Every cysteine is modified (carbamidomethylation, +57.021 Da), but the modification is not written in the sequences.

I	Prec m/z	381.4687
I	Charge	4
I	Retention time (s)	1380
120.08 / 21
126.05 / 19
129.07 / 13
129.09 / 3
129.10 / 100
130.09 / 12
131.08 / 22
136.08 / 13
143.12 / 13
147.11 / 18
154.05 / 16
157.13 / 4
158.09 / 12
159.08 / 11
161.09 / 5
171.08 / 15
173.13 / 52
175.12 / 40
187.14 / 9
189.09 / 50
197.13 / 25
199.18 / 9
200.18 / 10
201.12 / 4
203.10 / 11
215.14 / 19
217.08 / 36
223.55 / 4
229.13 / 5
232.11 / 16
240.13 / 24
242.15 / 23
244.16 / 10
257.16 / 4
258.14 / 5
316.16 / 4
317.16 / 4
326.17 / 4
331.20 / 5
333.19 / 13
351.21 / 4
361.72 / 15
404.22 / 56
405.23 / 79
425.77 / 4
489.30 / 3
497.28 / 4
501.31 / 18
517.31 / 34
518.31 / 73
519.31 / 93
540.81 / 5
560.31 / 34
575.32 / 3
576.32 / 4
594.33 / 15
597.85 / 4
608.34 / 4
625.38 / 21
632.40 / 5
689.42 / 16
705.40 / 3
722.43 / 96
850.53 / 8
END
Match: LSEITEKPPRPQK
Posterior probability: 99%
PTMs: none
Elemental formula: C67H115N19O21
Theoretical neutral mass: 1521.8515 Da
Mass error: -3.8 ppm
Intensity explained: 27%
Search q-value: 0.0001
Source protein: NAD-dependent protein deacetylase sirtuin-1 (Sirt1, Q923E4)
Taxon: Mus musculus
Neutral mass: 1521.846 Da
Fragment assignments: 129.10 -> y1-H2O | 130.09 -> y1-NH3 | 147.11 -> y1 | 173.13 -> a2 | 201.12 -> b2 | 257.16 -> y2-H2O | 258.14 -> y2-NH3 | 361.72 -> y6++ | 425.77 -> y7++ | 540.81 -> y9++ | 576.32 -> b10++ | 625.38 -> y5 | 722.43 -> y6 | 850.53 -> y7

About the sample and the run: Source organism: Mus musculus. Sample details: material: male germ cells; fraction: fraction 3. The protein sample was treated with trypsin for digestion. MS2 spectra: HCD, acquired on Q Exactive HF.